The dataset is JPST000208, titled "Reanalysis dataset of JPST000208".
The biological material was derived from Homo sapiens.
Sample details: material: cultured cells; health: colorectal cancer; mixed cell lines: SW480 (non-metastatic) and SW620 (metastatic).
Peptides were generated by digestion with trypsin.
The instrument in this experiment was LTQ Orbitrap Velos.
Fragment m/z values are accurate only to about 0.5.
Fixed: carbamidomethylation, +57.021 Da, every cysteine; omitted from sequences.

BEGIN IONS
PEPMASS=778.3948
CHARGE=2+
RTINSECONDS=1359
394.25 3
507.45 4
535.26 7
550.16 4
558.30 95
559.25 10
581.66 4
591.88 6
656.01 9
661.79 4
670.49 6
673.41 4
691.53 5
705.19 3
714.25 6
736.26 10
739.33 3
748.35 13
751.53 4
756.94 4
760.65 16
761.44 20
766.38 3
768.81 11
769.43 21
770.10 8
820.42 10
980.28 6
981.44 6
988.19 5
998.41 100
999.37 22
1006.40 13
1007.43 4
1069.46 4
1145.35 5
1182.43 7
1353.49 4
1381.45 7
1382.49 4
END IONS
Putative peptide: GAAGHRGEFDALQAR 0.99
PTMs: none | Elemental formula: C65H102N24O21 | Matched intensity: 73% | Source protein: Endoplasmic reticulum metallopeptidase 1 (ERMP1, Q7Z2K6) | Position in protein: 99-113 | Precursor neutral mass: 1554.775 Da | Order not fixed by the main ion series: G1-A2, A3-H5, G7-E8
Assignments:
998.41: b10
558.30: y5
999.37: b10 isotope
769.43: p-H2O^2+
1006.40: y9
736.26: b8
559.25: y5 isotope
820.42: y7
656.01: b13^2+
1182.43: b12
1381.45: b14
981.44: b10-NH3
714.25: y13^2+
980.28: b10-H2O
673.41: y6
550.16: b6
1069.46: b11
1382.49: b14 isotope
581.66: y10^2+
1007.43: y9 isotope
394.25: b5